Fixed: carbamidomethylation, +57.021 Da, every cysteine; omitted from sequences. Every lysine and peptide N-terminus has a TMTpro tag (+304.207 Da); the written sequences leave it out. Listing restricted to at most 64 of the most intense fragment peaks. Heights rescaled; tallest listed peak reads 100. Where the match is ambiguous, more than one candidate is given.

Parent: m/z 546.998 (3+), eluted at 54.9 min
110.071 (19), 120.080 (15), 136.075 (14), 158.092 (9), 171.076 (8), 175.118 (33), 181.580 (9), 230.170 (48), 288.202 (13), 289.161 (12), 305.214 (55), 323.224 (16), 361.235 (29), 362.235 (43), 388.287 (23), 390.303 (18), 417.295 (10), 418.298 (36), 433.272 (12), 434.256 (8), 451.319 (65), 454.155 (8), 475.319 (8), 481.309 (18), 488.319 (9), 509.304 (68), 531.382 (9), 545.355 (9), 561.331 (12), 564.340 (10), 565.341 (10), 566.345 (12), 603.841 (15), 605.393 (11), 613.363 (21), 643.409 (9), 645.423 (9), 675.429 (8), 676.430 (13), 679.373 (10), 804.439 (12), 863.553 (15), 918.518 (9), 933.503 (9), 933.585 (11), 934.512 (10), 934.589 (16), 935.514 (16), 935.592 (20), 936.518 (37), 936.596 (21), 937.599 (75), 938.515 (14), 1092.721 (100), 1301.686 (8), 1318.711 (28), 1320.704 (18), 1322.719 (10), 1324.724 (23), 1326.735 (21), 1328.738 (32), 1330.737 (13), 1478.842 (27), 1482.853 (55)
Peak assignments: 451.319 -> y1, 361.235 -> y3²⁺, 418.298 -> b1, 531.382 -> b2, 645.423 -> b3, 918.518 -> b6, 390.303 -> a1, 305.214 -> intact tag
Likeliest peptide: LLNTGDNRK - 0.90
Molecular formula: C58[13C]14H125N17[15N]4O21; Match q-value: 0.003; Source protein: Small ribosomal subunit protein mS39 (Ptcd3, Q14C51); Residues: 438-446; Organism: Mus musculus; Observed mass: 1637.972 Da

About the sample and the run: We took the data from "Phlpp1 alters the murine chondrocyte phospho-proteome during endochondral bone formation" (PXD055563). Sample organism: Mus musculus. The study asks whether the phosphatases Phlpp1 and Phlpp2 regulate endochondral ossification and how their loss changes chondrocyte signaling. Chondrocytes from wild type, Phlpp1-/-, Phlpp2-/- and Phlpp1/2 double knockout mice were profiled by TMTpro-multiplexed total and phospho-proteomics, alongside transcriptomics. Sample conditions: material: chondrocytes; extract: total protein (unenriched); fraction: 04. The digestion used trypsin. The peptides were measured on Orbitrap Fusion Lumos.